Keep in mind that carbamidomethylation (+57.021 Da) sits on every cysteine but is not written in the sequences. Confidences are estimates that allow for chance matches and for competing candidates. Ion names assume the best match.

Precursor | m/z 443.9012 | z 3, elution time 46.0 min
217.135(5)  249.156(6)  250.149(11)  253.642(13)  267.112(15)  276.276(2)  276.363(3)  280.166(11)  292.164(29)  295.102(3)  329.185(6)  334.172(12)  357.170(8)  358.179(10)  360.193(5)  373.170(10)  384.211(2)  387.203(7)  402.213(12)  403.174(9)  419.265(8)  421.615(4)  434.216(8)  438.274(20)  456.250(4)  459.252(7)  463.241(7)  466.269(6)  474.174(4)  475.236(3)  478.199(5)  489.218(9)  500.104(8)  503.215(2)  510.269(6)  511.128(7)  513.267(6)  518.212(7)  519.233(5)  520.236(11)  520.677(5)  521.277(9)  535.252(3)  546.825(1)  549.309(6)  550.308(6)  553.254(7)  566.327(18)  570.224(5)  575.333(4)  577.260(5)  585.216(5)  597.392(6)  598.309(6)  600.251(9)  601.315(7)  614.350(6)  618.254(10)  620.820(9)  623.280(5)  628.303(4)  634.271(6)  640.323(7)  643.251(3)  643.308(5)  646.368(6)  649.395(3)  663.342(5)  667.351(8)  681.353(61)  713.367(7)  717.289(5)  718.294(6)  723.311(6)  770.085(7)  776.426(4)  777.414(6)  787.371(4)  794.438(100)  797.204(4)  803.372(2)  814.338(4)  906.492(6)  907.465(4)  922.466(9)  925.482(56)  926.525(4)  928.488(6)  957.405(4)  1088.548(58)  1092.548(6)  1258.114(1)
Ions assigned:
y3 +YKK	438.274
y4 +Q	566.327
y5 +D	681.353
y6 +I	794.438
y7 +M	925.482
y7++	463.241
y8 +Y	1088.548
y9++ +L	601.315
y5-H2O	663.342
y6-H2O	776.426
y6-NH3	777.414
y7-H2O	907.465
y10-H2O++	620.820
b4-H2O	387.203
int(YK)	292.164
int(GLY)	334.172
int(IDQY)	520.236
int(LYMI)	521.277
int(DQYK)	535.252
Leading candidate: AGLYMIDQYKK
P(correct): 99%
Other candidates: none close
Mods: none
Chemical formula: C61H96N14O17S
Monoisotopic mass: 1328.6799 Da
Cleavages seen: 7 of 10
Neutral mass: 1328.682 Da
Order not fixed by the main ion series: A1-G2, Y9-K11

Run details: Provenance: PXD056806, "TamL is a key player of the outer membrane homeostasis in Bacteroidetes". Sample origin: Flavobacterium johnsoniae. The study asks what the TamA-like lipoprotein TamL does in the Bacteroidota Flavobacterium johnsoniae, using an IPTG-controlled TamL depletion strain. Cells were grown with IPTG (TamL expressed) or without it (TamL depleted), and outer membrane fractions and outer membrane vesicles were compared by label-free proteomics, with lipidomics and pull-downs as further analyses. Protein cleavage by trypsin. Note that the instrument was timsTOF Pro.